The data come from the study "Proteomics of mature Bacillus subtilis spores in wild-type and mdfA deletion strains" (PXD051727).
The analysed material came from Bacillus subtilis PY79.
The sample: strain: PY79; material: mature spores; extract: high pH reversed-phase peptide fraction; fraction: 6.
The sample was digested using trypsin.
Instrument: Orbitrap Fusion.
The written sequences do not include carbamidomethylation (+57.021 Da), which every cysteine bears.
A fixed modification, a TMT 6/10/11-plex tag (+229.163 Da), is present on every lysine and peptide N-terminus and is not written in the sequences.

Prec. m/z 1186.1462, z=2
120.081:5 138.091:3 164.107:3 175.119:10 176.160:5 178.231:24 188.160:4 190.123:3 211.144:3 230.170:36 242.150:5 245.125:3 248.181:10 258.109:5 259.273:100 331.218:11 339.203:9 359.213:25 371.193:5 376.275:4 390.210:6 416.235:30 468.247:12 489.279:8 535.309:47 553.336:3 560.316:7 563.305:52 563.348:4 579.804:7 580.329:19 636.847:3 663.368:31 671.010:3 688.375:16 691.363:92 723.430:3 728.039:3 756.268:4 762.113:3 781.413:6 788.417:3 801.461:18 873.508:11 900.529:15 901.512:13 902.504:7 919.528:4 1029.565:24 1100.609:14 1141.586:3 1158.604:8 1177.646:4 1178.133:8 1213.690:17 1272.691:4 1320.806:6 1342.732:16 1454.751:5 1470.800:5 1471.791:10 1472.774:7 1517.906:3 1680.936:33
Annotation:
y1: 175.12
y4: 390.21
y5: 489.28
y6: 560.32
y8: 688.38
y9: 801.46
y10: 900.53
y12: 1100.61
y13: 1213.69
y15: 1470.80
y17: 1680.94
b1: 359.21
b2: 416.24
b3: 563.31
b4: 691.36
b5: 788.42
b7: 1029.57
b8: 1158.60
b10: 1342.73
y2-NH3: 245.13
b8-NH3: 1141.59
b11-NH3: 1454.75
a1: 331.22
a3: 535.31
a4: 663.37
precursor-NH3 2+: 1177.65
internal PL: 211.14
internal LQ: 242.15
internal QE: 258.11
internal QPL: 339.20
internal LQE: 371.19
internal PLQE: 468.25
immonium F: 120.08
tag ion: 230.17
Assignment: EGFQPLQELAEVLGAAVGASR [confident]
PTMs: only the fixed ones | Theoretical neutral mass: 2370.2746 Da | Precursor error: +1.4 ppm | Precursor neutral mass: 2370.278 Da